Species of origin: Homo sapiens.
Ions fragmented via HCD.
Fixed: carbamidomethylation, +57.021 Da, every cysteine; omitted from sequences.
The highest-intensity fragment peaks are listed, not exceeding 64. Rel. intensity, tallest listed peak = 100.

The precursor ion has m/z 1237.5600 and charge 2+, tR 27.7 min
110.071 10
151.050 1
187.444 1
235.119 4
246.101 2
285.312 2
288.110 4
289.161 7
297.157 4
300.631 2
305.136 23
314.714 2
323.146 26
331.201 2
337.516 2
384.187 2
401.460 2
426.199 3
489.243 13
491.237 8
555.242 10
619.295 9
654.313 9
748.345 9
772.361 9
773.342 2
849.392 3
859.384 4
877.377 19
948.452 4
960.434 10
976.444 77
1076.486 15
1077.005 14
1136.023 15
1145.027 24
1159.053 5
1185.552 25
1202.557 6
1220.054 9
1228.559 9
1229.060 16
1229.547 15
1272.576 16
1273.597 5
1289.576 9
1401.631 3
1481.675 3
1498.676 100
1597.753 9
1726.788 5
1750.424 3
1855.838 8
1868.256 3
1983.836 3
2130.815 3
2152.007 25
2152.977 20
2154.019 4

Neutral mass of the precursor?
With 1.00728 as the proton mass, (m/z − 1.00728) × 2 = 2473.105 Da.

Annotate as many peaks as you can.
289.16 [y2 +NR], 489.24 [y4 +AE], 772.36 [y7 +GPE], 859.38 [y8 +S], 960.43 [y9 +T], 1185.55 [y11 +PQ], 1272.58 [y12 +S], 1401.63 [y13 +E], 1498.68 [y14 +P], 1597.75 [y15 +V], 1726.79 [y16 +E], 1855.84 [y17 +E], 2152.01 [y20 +PAQ], 1076.49 [y20 2+], 1145.03 [y21 2+ +H], 323.15 [b3 +GQH], 491.24 [b5 +PA], 619.30 [b6 +Q], 748.35 [b7 +E], 877.38 [b8 +E], 976.44 [b9 +V], 1202.56 [b11 +PE], 1289.58 [b12 +S], 1481.68 [y14-NH3], 1136.02 [y21-H2O 2+], 305.14 [b3-H2O], 948.45 [a9], 1228.56 [parent-H2O 2+], 1229.06 [parent-NH3 2+], 235.12 [HP internal], 297.16 [PAQ internal], 426.20 [PAQE internal], 555.24 [PAQEE internal], 654.31 [PAQEEV internal], 110.07 [Imm-H]

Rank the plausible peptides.
GQHPAQEEVPESPQTSGPEAENR - 0.99